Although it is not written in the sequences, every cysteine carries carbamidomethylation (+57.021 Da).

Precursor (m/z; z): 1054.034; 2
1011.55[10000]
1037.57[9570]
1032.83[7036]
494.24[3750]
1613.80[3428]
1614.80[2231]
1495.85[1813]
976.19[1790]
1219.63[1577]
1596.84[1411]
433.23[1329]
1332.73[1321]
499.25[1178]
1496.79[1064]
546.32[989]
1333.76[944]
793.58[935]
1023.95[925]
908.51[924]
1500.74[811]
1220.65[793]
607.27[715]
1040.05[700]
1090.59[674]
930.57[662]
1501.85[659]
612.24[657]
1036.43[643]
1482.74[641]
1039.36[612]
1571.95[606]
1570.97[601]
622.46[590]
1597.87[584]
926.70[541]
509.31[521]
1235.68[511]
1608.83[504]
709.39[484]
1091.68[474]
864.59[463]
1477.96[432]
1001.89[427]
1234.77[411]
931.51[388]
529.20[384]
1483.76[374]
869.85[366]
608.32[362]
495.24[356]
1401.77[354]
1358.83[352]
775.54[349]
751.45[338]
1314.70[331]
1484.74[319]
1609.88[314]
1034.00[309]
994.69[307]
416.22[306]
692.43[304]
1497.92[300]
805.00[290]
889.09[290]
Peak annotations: 494.24 y4+; 495.24 y4+ iso1; 499.25 b4+; 607.27 y5+; 608.32 y5+ iso1; 612.24 b5+; 793.58 y7+; 805.00 y13++; 930.57 y8+; 931.51 y8+ iso1; 976.19 y16++; 1090.59 y9+; 1091.68 y9+ iso1; 1219.63 y10+; 1220.65 y10+ iso1; 1332.73 y11+; 1333.76 y11+ iso1; 1401.77 b11+; 1482.74 b12-H2O+; 1495.85 y12+; 1496.79 y12+ iso1; 1500.74 b12+; 1501.85 b12+ iso1; 1596.84 b13-NH3+; 1597.87 b13-NH3+ iso1; 1608.83 y13+; 1609.88 y13+ iso1; 1613.80 b13+; 1614.80 b13+ iso1
Peptide call: (carb)-IVNEIYLECHSVLPYSK (probable, 85%)
Elemental formula: C95H147N23O29S; Calculated mass: 2106.0456 Da; Cleavages seen: 11 of 16; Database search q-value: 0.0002; Measured neutral mass: 2106.053 Da

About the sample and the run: Material from Bacillus subtilis subsp. subtilis str. 168 was analysed. Recorded for this sample: strain: 168 trp+; material: cells; extract: Lys-C digest; method: LTQ Orbitrap Elite, CID. Fragmentation by CID. Fragment tolerance: 0.5 m/z.